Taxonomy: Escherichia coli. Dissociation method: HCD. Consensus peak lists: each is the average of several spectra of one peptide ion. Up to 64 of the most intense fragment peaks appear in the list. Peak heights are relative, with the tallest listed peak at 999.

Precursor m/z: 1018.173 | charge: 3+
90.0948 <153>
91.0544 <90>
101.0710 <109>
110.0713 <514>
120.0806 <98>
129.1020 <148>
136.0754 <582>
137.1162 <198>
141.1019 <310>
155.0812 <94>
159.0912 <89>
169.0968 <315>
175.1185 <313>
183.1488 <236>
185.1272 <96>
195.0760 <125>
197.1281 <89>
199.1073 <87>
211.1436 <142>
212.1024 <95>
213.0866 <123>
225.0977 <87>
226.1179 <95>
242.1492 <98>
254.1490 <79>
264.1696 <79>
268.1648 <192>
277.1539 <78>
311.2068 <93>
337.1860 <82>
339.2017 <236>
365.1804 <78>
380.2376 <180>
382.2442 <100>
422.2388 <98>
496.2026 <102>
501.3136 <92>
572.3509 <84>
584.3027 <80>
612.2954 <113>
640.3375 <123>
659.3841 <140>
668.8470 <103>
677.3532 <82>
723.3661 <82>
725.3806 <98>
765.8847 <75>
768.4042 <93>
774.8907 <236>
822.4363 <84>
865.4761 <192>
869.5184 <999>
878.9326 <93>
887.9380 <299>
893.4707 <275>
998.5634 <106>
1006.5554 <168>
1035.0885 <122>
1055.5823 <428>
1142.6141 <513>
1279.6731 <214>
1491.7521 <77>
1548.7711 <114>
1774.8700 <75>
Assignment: LGATEM[Oxidation]GLIYVNPEGPDHSGEPLSAAAAIR (strong, 90%)
Elemental formula: C132H210N36O45S
Theoretical neutral mass: 3051.4972 Da
Backbone bonds with an ion: 13 of 29
Species: Escherichia coli
Stretches of unproven order: L1-A3, T4-N12, P13-E14, P16-D17, P22-L23, A26-I29
Fragment annotation:
| m/z | ion |
|---|---|
| 110.0713 | imm(H) |
| 136.0754 | imm(Y) |
| 155.0812 | int GP |
| 175.1185 | y1 |
| 183.1488 | int PL-CO |
| 185.1272 | int AI |
| 211.1436 | int PL |
| 212.1024 | int NP |
| 213.0866 | int PD |
| 225.0977 | int HS |
| 242.1492 | b3 |
| 277.1539 | int IY |
| 496.2026 | int PEGPD |
| 501.3136 | y5 |
| 572.3509 | y6 |
| 612.2954 | b7-CH4SO |
| 640.3375 | y13^2 |
| 659.3841 | y7 |
| 725.3806 | b8-CH4SO |
| 765.8847 | y16-H2O^2 |
| 774.8907 | y16^2 |
| 869.5184 | y9 |
| 878.9326 | y18-H2O^2 |
| 887.9380 | y18^2 |
| 998.5634 | y10 |
| 1055.5823 | y11 |
| 1142.6141 | y12 |
| 1279.6731 | y13 |
| 1491.7521 | y15 |
| 1548.7711 | y16 |
| 1774.8700 | y18 |